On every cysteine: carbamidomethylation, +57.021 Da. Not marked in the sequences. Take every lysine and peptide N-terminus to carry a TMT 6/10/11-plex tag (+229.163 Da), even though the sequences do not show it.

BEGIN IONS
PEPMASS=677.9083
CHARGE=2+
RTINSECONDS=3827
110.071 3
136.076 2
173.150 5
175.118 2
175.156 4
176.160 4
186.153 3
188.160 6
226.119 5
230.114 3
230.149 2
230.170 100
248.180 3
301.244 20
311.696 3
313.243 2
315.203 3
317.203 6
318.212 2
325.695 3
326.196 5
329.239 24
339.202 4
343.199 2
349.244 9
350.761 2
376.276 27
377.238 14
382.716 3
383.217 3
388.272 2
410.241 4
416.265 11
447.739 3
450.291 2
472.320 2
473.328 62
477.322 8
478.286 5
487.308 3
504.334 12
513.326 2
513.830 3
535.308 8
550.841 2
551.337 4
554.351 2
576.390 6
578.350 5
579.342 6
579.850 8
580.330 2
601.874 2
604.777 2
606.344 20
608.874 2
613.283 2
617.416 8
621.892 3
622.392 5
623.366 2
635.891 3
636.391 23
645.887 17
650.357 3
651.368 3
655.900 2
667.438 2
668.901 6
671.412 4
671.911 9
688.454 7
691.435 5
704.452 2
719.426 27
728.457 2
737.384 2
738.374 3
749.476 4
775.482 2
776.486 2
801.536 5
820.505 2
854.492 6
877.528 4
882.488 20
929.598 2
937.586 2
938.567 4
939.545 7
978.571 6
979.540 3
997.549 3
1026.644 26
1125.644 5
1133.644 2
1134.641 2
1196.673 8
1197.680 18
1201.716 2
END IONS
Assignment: FTGALYPK 0.99
Share of listed intensity explained: 50%
Cleavages seen: 7 of 7
Measured neutral mass: 1353.802 Da
Order not shown by the fragments: none
Assignments: 376.276 is y1, 473.328 is y2, 636.391 is y3, 749.476 is y4, 820.505 is y5, 877.528 is y6, 978.571 is y7, 377.238 is b1, 478.286 is b2, 535.308 is b3, 606.344 is b4, 719.426 is b5, 882.488 is b6, 979.540 is b7, 349.244 is a1, 450.291 is a2, 578.350 is a4, 691.435 is a5, 854.492 is a6, 668.901 is precursor-H2O(2+), 230.114 is internal TGA, 343.199 is internal TGAL, 136.076 is Imm-Y, 230.170 is whole tag

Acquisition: Species in the dataset: Homo sapiens and Mus musculus. Conditions of this sample: method: TMT isobaric labelling, high pH reversed-phase fractionation, nanoLC-MS/MS DDA; fraction: fraction 7. Cleavage enzyme: trypsin. Fragment ions were generated by HCD.